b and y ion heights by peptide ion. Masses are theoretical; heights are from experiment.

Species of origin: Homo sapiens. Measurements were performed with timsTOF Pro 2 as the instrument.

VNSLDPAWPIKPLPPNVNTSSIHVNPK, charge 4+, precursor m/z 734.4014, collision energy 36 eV
301.1506	100	b3+
358.2085	82	y3+
529.2617	73	b5+
548.7909	81	y10++
752.3994	82	y14++
794.4519	36	y7+
857.4678	81	y16++
881.4839	6	y8+
883.4308	25	b8+
982.5316	27	y9+
1026.5836	64	y19++
1027.5571	67	b19++
1096.5746	38	y10+
1195.6429	91	y11+
1528.8522	48	b14+

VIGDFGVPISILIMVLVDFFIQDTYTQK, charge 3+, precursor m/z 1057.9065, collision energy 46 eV
385.2082	91	b4+
539.2824	44	y4+
589.2980	69	b6+
688.3665	100	b7+
755.3570	53	y6+
996.4996	56	y8+
1098.6194	32	b11+
1143.5681	48	y9+

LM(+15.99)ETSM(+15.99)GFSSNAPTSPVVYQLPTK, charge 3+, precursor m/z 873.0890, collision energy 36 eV
345.2133	76	y3+
458.2973	67	y4+
586.3559	55	y5+
665.3743	60	y12++
700.8928	100	y13++
749.4192	81	y6+
782.3059	64	b7+
844.9464	74	y16++
848.4876	29	y7+
929.3743	60	b8+
1044.6088	56	y9+
1288.5184	34	b12+
1329.7413	32	y12+

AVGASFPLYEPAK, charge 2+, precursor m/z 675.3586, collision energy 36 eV
218.1499	21	y2+
228.1343	27	b3+
299.1714	19	b4+
315.2027	23	y3+
386.2034	32	b5+
444.2453	42	y4+
533.2719	24	b6+
607.3086	17	y5+
720.3926	16	y6+
817.4454	100	y7+
964.5139	19	y8+
1051.5459	39	y9+
1122.5830	9	y10+
1179.6045	20	y11+

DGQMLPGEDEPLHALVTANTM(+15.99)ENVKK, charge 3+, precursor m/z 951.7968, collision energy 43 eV
275.2078	65	y2+
301.1143	82	b3+
432.1548	100	b4+
488.3191	44	y4+
545.2388	82	b5+
617.3617	38	y5+
642.2916	44	b6+
764.3971	19	y6+
786.4141	41	y14++
851.9089	56	b16++
943.3826	7	b9+
979.4877	59	y8+
1013.5173	50	y18++
1151.5725	52	y10+
1155.0757	98	y21++
1211.6178	42	y22++
1277.1381	29	y23++